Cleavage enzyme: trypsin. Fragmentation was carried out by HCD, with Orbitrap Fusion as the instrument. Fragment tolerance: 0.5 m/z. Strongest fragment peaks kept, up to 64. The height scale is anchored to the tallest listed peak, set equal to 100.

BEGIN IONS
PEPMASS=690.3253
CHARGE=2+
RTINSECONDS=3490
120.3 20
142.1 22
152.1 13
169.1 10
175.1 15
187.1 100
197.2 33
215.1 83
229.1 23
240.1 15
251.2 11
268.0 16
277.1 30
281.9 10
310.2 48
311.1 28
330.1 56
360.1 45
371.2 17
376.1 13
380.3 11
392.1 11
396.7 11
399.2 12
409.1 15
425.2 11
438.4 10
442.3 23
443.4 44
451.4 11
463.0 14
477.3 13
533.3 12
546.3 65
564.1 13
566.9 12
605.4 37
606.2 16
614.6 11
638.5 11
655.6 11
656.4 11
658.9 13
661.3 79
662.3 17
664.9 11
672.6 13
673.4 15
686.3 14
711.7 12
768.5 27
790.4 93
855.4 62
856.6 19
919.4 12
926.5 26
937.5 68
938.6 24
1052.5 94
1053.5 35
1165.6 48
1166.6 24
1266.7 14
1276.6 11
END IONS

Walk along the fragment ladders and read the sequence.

The precursor at m/z 690.3253, charge 2+, has a neutral mass of 1378.636 Da.

y fragments, read from the C-terminus, starting with one water and one proton (19.018):
y1 175.1: +156.1 = R
y3 360.1: +185.0 = maybe A + N, or G + K/Q; order not shown
y? 546.3: +186.2 = maybe W, or A + D, or E + G, or S + V; order not shown
y? 661.3: +115.0 = D
y? 790.4: +129.1 = E
y? 937.5: +147.1 = F
y? 1052.5: +115.0 = D
y? 1165.6: +113.1 = L/I
y? 1266.7: +101.1 = T
Step from the final y ion to the whole peptide (MH+): 112.9 = L/I

b-ion ladder, read starting at the N-terminus, from a single proton (1.007):
b2 215.1: +214.1 = maybe D + V, or L/I + T; order not shown
b4 443.4: +228.3 = maybe D + L/I, or E + V, or M + P, or N + N; order not shown

Reading, N- to C-terminus: LTLDFED<gap 186.2><gap 185.0>R (unresolved stretches are given as masses). Mass does not tell L from I, so L stands for either.

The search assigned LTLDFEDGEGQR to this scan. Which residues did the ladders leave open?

186.2 Da is GE, whose residues add up to 186.064.
185.0 Da is GQ, whose residues add up to 185.080.
Its calculated mass is 1378.636 Da, and the precursor gives 1378.636.

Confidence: almost certain, 99%
Identified fragments:
175.1  y1+
187.1  a2+
197.2  b2-H2O+
215.1  b2+
310.2  b3-H2O+
360.1  y3+
425.2  b4-H2O+
443.4  b4+
546.3  y5+
661.3  y6+
662.3  y6+ M+1
790.4  y7+
937.5  y8+
938.6  y8+ M+1
1052.5  y9+
1053.5  y9+ M+1
1165.6  y10+
1166.6  y10+ M+1
1266.7  y11+